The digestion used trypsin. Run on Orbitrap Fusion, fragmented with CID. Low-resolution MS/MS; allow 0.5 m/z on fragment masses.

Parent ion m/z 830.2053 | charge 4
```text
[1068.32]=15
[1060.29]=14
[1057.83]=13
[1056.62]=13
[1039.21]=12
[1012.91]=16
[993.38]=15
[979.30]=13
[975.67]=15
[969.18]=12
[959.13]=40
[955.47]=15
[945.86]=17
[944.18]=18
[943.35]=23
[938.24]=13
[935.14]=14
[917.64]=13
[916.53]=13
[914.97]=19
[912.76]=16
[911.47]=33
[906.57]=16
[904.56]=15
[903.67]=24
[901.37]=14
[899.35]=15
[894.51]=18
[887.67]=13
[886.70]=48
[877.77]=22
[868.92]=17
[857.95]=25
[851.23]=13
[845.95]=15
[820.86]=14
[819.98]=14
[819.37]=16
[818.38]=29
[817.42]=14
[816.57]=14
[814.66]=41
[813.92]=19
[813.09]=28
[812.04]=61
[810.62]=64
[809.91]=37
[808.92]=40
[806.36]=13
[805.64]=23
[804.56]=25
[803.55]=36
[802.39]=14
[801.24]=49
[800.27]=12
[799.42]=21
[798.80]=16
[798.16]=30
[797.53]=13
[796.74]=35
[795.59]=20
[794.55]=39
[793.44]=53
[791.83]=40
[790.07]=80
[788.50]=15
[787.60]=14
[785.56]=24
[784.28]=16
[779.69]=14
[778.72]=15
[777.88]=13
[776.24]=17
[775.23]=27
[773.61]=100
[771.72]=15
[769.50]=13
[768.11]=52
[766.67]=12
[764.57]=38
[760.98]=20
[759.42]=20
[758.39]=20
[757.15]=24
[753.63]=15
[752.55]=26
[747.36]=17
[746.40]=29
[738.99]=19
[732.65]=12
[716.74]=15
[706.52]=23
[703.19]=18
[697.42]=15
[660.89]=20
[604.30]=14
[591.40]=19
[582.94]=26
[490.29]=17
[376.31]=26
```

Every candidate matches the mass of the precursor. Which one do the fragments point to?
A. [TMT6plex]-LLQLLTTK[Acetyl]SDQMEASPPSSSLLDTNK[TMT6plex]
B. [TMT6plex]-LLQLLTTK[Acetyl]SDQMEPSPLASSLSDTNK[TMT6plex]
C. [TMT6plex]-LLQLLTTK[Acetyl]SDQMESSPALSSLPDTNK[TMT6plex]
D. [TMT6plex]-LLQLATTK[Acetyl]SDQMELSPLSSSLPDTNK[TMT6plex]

B. A count of matched b and y ions gives 16 for A, 20 for B, 17 for C and 12 for D.

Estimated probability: 99%
Ion assignments: 376.31 (y1); 490.29 (y2); 591.40 (y3); 697.42 (b4); 706.52 (y4); 773.61 (y13++); 793.44 (y5); 810.62 (b5); 903.67 (y15++); 906.57 (y6); 911.47 (b6); 979.30 (b15++)